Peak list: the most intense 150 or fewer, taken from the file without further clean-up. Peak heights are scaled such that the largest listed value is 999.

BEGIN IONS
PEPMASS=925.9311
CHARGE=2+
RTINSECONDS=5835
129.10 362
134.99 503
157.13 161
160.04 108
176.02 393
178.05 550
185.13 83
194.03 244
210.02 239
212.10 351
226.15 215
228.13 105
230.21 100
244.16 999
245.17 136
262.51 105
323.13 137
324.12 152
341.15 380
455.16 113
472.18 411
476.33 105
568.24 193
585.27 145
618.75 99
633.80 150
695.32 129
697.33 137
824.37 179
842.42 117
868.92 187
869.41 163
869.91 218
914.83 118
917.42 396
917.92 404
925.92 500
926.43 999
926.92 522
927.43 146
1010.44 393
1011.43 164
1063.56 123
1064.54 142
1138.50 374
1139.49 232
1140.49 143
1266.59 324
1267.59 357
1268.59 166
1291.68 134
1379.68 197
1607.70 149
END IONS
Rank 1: NPEMLKQWEYCGQPK - 99%
Mods: none | Formula: C82H123N21O24S2 | Theoretical neutral mass: 1849.8491 Da | Mass error: -0.8 ppm | Bonds covered: 10 of 14 | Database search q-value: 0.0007 | From protein: Peptidyl-tRNA hydrolase 2, mitochondrial (PTRH2, Q9Y3E5) | Order not fixed by the main ion series: Y10-Q13, P14-K15
Peaks accounted for: y2 = 244.16, b4 = 472.18, prec-NH3++ M+1 = 917.92, prec-NH3++ = 917.42, y8 = 1010.44, b3 = 341.15, y9 = 1138.50, y1-H2O = 129.10, y10 M+1 = 1267.59, b2 = 212.10, y10 = 1266.59, y14++ M+2 = 869.91, y2-H2O = 226.15, y11 = 1379.68, b5-NH3 = 568.24, y14++ = 868.92, y7 = 824.37, y10 M+2 = 1268.59, y14++ M+1 = 869.41, b3-NH3 = 324.12, y10++ = 633.80, b13 = 1607.70, b5 = 585.27, b3-H2O = 323.13, y2 M+1 = 245.17, y6 = 695.32, b4-NH3 = 455.16

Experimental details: Species in the dataset: Homo sapiens and Mus musculus. Protein cleavage by trypsin. The mass spectrometer was Q Exactive.